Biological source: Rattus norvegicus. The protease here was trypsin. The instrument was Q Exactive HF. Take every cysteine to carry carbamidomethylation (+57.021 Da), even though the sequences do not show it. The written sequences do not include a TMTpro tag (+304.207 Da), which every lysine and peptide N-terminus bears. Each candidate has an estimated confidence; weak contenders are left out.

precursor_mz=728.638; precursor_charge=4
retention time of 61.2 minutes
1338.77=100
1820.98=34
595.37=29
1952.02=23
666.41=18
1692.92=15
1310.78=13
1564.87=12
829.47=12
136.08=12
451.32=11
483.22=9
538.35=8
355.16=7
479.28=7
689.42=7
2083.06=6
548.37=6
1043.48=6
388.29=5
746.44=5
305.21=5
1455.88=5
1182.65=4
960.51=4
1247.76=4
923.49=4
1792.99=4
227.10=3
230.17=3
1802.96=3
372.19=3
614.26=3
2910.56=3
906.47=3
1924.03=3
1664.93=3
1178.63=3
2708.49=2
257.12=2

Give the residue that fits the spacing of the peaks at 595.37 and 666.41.
The residue mass of alanine (A) is 71.04, which matches the gap of 71.04.

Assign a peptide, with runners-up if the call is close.
1. SSPLGCKPEQQMMYAGSK, very high

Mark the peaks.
{"451.32": "y1", "538.35": "y2", "595.37": "y3", "666.41": "y4", "829.47": "y5", "960.51": "y6", "479.28": "b2", "689.42": "b4", "746.44": "b5", "906.47": "b6", "1338.77": "b7", "1564.87": "b9", "1692.92": "b10", "1820.98": "b11", "1952.02": "b12", "2083.06": "b13", "1802.96": "b11-H2O", "1310.78": "a7", "1664.93": "a10", "1792.99": "a11", "1924.03": "a12", "227.10": "int PE", "257.12": "int QQ", "355.16": "int PEQ", "483.22": "int PEQQ", "614.26": "int PEQQM", "136.08": "imm Y", "305.21": "intact tag"}

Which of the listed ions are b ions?
b2, b4, b5, b6, b7, b9, b10, b11, b12 and b13.

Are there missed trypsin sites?
The peptide contains none.